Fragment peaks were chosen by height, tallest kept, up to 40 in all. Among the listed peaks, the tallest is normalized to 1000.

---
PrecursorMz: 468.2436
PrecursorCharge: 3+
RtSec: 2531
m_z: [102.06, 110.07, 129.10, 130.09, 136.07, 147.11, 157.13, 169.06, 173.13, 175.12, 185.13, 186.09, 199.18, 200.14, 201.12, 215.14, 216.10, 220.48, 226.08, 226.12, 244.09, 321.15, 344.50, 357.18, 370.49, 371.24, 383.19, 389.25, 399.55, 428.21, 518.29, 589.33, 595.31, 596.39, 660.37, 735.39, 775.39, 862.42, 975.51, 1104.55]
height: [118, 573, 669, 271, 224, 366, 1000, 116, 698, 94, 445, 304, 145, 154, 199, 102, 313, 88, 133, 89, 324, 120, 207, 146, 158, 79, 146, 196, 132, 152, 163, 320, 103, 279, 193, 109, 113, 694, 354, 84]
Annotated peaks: immonium E (102.06); y1-NH3 (130.09); y1 (147.11); b3 (371.24); y3 (389.25); y4 (518.29); y5 (589.33); y6 (660.37); y7 (775.39)
Candidates: {"RLTEQDAAELEK": 0.90}
Elemental formula: C58H99N17O23 | Mass error: -0.7 ppm | Intensity explained: 18% | Cleavages seen: 7 of 11 | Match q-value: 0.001 | Source protein: Major surface protein 3 (msp3, Q71A19) | Neutral mass: 1401.709 Da | Order taken from the database: R1-T3, E4-Q5, L10-E11

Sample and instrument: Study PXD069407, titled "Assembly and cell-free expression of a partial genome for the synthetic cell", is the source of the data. Recorded for this sample: material: cell-free expression reaction (PURE system); time: 16 h at 37 °C; extract: tryptic digest. Enzyme used for proteolysis: trypsin. Note that the instrument was Q Exactive.